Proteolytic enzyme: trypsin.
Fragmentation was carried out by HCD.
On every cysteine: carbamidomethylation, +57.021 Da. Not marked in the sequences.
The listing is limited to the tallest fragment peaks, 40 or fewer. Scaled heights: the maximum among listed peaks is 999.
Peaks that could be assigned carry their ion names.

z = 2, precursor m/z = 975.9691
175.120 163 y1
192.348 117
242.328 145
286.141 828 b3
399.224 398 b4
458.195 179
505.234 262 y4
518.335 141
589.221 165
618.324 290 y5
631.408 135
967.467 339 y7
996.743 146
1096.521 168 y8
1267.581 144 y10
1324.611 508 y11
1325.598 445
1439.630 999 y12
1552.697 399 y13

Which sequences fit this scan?
GDIIIDGGNEWYINSER
Estimated probability: 0.99

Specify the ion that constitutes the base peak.
The identity of the m/z 1439.630 peak is y12: the last 12 residues (DGGNEWYINSER), charge 1+.

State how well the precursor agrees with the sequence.
We calculate m/z 975.9632, so the error is +6.0 ppm.

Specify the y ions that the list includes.
y1, y4, y5, y7, y8, y10, y11, y12 and y13.